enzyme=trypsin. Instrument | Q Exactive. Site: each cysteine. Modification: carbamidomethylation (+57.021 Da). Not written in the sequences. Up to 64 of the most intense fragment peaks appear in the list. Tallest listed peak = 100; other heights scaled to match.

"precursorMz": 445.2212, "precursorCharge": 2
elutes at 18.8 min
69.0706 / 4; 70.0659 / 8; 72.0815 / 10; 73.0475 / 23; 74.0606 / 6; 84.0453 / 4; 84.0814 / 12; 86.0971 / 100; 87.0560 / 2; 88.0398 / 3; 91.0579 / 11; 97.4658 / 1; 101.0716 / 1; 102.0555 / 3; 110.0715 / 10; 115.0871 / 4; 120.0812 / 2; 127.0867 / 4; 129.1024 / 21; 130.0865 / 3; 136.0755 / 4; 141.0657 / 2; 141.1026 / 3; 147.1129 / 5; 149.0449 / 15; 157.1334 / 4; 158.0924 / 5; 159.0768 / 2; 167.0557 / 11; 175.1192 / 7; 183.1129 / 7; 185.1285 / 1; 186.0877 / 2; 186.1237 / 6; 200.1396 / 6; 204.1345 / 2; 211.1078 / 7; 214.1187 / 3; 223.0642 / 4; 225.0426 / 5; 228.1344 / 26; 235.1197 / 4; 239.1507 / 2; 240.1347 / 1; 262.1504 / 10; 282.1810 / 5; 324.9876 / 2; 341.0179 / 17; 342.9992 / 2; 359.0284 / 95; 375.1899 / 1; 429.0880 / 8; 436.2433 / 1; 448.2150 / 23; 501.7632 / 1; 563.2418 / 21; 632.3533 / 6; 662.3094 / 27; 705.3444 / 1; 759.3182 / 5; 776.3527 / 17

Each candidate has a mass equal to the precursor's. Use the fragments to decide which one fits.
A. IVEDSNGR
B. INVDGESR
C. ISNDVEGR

Option B. For the b and y ions, the match counts are 2 for A, 7 for B and 2 for C.

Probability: 0.99
Peak labels: 175.1192 is y1 | 262.1504 is y2 | 448.2150 is y4 | 563.2418 is y5 | 662.3094 is y6 | 776.3527 is y7 | 228.1344 is b2 | 158.0924 is y1-NH3 | 211.1078 is b2-NH3 | 200.1396 is a2 | 186.1237 is int NV-CO | 214.1187 is int NV | 72.0815 is imm. V | 84.0453 is imm. E-H2O | 86.0971 is imm. L/I | 87.0560 is imm. N | 88.0398 is imm. D | 102.0555 is imm. E